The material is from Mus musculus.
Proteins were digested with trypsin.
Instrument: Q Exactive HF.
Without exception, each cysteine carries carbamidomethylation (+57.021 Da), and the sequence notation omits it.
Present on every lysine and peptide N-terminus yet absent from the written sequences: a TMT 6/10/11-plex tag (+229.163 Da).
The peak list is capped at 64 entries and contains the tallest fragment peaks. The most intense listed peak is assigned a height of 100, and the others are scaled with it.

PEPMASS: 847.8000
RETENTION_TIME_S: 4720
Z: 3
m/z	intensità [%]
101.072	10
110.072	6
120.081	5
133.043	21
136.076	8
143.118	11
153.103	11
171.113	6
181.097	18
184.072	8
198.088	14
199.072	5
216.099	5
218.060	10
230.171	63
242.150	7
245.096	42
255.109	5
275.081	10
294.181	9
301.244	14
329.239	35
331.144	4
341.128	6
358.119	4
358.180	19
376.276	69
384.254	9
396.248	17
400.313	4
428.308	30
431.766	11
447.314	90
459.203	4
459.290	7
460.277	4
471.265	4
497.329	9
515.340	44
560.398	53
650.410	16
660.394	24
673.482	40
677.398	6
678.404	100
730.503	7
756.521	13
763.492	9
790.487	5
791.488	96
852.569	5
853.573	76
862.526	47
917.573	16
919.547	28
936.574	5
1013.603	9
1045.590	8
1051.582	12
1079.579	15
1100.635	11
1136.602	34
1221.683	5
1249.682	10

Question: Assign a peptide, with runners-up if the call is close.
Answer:
1. VVSYLAGCGLQSCPM[Oxidation]LLAK, high, 99%

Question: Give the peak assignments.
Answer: 376.276 (y1); 447.314 (y2); 560.398 (y3); 673.482 (y4); 917.573 (y6); 459.290 (y6^2); 329.239 (b1); 428.308 (b2); 515.340 (b3); 678.404 (b4); 791.488 (b5); 862.526 (b6); 919.547 (b7); 1079.579 (b8); 1136.602 (b9); 1249.682 (b10); 756.521 (y5-CH4SO); 853.573 (y6-CH4SO); 1013.603 (y7-CH4SO); 1100.635 (y8-CH4SO); 497.329 (b3-H2O); 660.394 (b4-H2O); 301.244 (a1); 400.313 (a2); 650.410 (a4); 763.492 (a5); 1051.582 (a8); 1221.683 (a10); 143.118 (internal-GL-CO); 171.113 (internal-GL); 198.088 (internal-QS-H2O); 216.099 (internal-QS); 218.060 (internal-GC); 242.150 (internal-LQ); 245.096 (internal-PM[Oxidation]); 275.081 (internal-GCG); 331.144 (internal-CGL); 358.180 (internal-PM[Oxidation]L); 459.203 (internal-CGLQ); 471.265 (internal-PM[Oxidation]LL); 101.072 (imm. Q); 133.043 (imm. C(cam)); 136.076 (imm. Y); 230.171 (whole tag)

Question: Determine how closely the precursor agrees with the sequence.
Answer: The mass error is +8.3 ppm, as the calculated m/z is 847.7930.